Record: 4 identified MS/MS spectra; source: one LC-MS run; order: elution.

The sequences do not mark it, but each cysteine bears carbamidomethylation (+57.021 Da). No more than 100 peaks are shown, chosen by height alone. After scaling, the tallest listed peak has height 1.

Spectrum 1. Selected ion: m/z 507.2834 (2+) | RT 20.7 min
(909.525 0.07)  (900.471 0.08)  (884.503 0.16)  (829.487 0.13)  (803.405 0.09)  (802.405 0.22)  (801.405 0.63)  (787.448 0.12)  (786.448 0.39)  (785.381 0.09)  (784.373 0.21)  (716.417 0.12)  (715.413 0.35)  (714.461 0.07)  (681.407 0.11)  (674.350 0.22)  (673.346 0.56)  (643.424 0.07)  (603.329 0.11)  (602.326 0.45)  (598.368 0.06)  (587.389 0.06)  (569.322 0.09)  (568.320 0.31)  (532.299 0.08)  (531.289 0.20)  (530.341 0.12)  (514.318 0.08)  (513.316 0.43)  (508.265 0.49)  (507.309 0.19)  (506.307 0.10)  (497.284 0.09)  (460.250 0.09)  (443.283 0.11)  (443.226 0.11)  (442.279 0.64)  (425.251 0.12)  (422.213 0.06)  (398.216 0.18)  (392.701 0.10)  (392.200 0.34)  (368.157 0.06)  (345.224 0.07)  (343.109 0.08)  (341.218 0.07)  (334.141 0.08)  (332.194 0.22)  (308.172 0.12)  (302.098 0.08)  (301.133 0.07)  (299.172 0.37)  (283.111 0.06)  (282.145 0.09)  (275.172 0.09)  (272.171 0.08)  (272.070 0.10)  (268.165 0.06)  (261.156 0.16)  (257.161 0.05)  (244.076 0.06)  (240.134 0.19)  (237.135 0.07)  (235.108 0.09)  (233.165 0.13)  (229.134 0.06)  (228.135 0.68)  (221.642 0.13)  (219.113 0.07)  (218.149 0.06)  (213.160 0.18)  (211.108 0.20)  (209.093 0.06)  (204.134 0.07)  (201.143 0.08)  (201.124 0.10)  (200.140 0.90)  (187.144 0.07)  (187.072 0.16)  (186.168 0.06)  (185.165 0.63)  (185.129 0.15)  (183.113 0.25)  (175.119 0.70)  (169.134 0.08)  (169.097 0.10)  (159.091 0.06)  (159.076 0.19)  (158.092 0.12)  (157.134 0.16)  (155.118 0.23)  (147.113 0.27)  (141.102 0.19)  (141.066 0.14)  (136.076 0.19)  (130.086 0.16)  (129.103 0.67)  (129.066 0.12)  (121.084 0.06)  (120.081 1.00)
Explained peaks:
- 158.092: y1-NH3
- 175.119: y1
- 185.165: a2
- 186.168: a2 iso1
- 213.160: b2
- 221.642: y4²⁺
- 240.134: internal-APA
- 257.161: y5²⁺
- 268.165: internal-PAV
- 341.218: b3
- 345.224: y3
- 425.251: y4-NH3
- 442.279: y4
- 443.283: y4 iso1
- 513.316: y5
- 514.318: y5 iso1
- 673.346: y6
- 674.350: y6 iso1
- 784.373: y7-NH3
- 785.381: y7-NH3 iso1
- 801.405: y7
- 802.405: y7 iso1
- 803.405: y7 iso2
- 900.471: y8
Top hit: IVQCAPAVR - 0.99
Modified residues: only the fixed ones

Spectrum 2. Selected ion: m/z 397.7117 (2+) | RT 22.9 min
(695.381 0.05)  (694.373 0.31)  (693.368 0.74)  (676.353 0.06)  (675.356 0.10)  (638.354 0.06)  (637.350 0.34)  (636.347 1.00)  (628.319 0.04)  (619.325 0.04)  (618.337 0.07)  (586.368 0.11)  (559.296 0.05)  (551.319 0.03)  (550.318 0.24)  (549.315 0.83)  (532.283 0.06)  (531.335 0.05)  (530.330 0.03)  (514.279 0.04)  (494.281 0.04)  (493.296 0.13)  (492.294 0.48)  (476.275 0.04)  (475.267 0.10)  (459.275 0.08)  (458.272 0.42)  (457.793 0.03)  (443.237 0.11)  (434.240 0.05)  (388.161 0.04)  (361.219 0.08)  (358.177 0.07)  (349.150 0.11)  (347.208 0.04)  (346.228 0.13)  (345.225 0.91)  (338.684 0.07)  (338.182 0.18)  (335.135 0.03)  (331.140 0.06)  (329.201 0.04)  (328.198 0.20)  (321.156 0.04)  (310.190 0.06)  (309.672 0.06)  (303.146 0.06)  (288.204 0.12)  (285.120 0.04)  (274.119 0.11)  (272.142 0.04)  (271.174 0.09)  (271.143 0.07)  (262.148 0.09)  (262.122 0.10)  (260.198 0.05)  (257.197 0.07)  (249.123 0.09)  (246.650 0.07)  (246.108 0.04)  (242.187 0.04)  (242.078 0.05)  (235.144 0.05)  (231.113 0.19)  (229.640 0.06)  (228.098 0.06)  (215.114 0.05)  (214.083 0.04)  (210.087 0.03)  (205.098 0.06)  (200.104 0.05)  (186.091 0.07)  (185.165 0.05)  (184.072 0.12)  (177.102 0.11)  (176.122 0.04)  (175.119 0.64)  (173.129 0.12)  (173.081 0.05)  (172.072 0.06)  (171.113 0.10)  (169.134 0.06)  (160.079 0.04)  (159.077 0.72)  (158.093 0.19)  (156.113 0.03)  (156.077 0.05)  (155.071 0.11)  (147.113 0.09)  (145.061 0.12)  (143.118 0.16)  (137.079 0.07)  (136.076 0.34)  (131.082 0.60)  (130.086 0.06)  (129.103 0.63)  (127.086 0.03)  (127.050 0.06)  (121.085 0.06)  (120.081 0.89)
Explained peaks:
- 120.081: immonium F
- 121.085: immonium F iso1
- 127.050: internal-GS-H2O
- 131.082: a2
- 143.118: internal-GI-CO
- 145.061: internal-GS
- 158.093: y1-NH3
- 159.077: b2
- 160.079: b2 iso1
- 171.113: internal-GI
- 175.119: y1
- 176.122: y1 iso1
- 177.102: internal-GF-CO
- 205.098: internal-GF
- 228.098: b3-H2O
- 246.108: b3
- 246.650: y4²⁺
- 271.174: y2-NH3
- 285.120: b4-H2O
- 288.204: y2
- 309.672: y6-H2O²⁺
- 328.198: y3-NH3
- 329.201: y3-NH3 iso1
- 338.182: y7-H2O²⁺
- 338.684: y7-H2O²⁺ iso1
- 345.225: y3
- 346.228: y3 iso1
- 349.150: internal-GSGF
- 475.267: y4-NH3
- 476.275: y4-NH3 iso1
- 492.294: y4
- 493.296: y4 iso1
- 532.283: y5-NH3
- 549.315: y5
- 550.318: y5 iso1
- 551.319: y5 iso2
- 618.337: y6-H2O
- 619.325: y6-NH3
- 636.347: y6
- 637.350: y6 iso1
- 638.354: y6 iso2
- 675.356: y7-H2O
- 676.353: y7-H2O iso1
- 693.368: y7
- 694.373: y7 iso1
- 695.381: y7 iso2
Top hit: TGSGFGIR - 0.99
Modified residues: none

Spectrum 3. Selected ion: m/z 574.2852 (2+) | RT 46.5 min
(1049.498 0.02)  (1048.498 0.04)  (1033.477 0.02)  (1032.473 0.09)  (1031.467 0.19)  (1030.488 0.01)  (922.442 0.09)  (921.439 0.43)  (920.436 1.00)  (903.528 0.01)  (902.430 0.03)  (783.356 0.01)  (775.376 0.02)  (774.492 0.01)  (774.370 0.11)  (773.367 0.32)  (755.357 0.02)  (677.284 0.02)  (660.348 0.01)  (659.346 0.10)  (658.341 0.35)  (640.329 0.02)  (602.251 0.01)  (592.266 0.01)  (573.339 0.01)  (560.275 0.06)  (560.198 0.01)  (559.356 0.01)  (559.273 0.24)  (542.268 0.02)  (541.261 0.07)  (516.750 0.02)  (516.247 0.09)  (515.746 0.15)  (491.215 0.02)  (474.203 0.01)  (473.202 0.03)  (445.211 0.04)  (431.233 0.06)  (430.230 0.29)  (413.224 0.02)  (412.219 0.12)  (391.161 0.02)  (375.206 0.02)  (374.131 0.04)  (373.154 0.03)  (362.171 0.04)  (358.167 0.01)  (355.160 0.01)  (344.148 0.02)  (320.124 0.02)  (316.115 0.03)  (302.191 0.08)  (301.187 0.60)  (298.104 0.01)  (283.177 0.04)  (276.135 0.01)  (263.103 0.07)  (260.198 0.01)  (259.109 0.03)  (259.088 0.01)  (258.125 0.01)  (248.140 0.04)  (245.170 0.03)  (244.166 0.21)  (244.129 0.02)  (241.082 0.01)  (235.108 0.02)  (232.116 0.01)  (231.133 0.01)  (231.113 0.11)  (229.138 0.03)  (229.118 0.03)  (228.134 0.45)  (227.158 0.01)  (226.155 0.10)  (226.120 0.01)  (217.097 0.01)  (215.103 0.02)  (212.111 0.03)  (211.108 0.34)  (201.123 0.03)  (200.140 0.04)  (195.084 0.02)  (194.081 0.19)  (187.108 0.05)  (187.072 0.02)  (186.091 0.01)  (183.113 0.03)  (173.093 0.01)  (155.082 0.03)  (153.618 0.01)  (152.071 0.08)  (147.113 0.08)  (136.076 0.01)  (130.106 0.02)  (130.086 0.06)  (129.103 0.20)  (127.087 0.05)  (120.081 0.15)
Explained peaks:
- 120.081: immonium F
- 127.087: internal-GP-CO
- 129.103: y1-H2O
- 130.086: y1-NH3
- 130.106: y1-H2O iso1
- 147.113: y1
- 155.082: internal-GP
- 187.072: internal-EG
- 187.108: internal-DV-CO
- 200.140: a2
- 201.123: internal-VE-CO
- 211.108: b2-NH3
- 212.111: b2-NH3 iso1
- 215.103: internal-DV
- 226.155: y2-H2O
- 227.158: y2-H2O iso1
- 228.134: b2
- 229.118: internal-VE
- 229.138: b2 iso1
- 235.108: internal-FD-CO
- 244.166: y2
- 245.170: y2 iso1
- 248.140: internal-QF-CO
- 263.103: internal-FD
- 276.135: internal-QF
- 283.177: y3-H2O
- 298.104: internal-EEG-H2O
- 301.187: y3
- 302.191: y3 iso1
- 316.115: internal-EEG
- 344.148: internal-DVE
- 362.171: internal-FDV
- 375.206: b3
- 391.161: internal-QFD
- 412.219: y4-H2O
- 413.224: y4-H2O iso1
- 430.230: y4
- 431.233: y4 iso1
- 473.202: b4-NH3
- 474.203: b4-NH3 iso1
- 491.215: internal-FDVE
- 515.746: y9-H2O²⁺
- 516.247: y9-H2O²⁺ iso1
- 516.750: y9-H2O²⁺ iso2
- 541.261: y5-H2O
- 542.268: y5-H2O iso1
- 559.273: y5
- 560.275: y5 iso1
- 640.329: y6-H2O
- 658.341: y6
- 659.346: y6 iso1
- 660.348: y6 iso2
- 755.357: y7-H2O
- 773.367: y7
- 774.370: y7 iso1
- 775.376: y7 iso2
- 902.430: y8-H2O
- 920.436: y8
- 921.439: y8 iso1
- 922.442: y8 iso2
- 1030.488: y9-H2O
- 1031.467: y9-NH3
- 1032.473: y9-NH3 iso1
- 1033.477: y9-NH3 iso2
- 1048.498: y9
- 1049.498: y9 iso1
Top hit: VQFDVEEGPK - 0.99
Modified residues: none

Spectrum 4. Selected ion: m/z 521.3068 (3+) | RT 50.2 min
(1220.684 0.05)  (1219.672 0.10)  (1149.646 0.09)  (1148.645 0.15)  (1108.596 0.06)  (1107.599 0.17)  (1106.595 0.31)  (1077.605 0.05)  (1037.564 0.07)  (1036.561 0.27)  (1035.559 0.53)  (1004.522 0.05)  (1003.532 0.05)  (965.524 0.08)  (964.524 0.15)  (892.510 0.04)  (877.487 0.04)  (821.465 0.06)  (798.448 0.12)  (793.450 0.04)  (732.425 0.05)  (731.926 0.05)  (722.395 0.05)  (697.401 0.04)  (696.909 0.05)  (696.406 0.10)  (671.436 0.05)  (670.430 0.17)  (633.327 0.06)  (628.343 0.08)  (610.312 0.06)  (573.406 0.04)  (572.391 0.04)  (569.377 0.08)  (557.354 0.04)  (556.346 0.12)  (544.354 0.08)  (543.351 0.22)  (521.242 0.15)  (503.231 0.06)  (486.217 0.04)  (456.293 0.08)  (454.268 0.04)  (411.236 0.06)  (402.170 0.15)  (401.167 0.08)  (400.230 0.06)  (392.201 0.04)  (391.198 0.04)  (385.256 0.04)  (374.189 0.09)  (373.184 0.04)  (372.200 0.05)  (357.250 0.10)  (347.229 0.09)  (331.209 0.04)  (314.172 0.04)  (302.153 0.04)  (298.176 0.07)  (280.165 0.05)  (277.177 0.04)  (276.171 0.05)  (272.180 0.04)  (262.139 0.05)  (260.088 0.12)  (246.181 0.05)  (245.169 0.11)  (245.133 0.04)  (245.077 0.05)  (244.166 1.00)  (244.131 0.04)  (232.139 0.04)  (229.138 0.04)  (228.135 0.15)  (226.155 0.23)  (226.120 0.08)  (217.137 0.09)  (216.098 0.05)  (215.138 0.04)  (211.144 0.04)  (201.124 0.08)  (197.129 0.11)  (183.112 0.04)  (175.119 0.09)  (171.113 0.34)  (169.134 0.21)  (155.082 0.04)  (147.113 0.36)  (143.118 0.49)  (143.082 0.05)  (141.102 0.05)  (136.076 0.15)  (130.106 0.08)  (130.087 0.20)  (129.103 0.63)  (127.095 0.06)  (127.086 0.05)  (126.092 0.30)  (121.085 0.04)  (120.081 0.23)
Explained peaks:
- 129.103: y1-H2O
- 130.087: y1-NH3
- 130.106: y1-H2O iso1
- 143.118: a2
- 147.113: y1
- 171.113: b2
- 216.098: internal-ASG
- 226.155: y2-H2O
- 244.166: y2
- 245.169: y2 iso1
- 314.172: internal-VVD
- 357.250: y3
- 372.200: internal-ASGR
- 454.268: y4-H2O
- 696.406: y14²⁺
- 696.909: y14²⁺ iso1
- 731.926: y15²⁺
- 732.425: y15²⁺ iso1
- 892.510: b10
Top hit: VAASGRPGPVVVDIPK - 0.90
Modified residues: none

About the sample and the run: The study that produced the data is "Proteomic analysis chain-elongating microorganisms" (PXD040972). Sample details: organism: Clostridium kluyveri-dominated enrichment culture; material: cell pellet; medium: mineral medium. The protein sample was treated with trypsin for digestion. The spectra come from Q Exactive, and fragmentation was by HCD.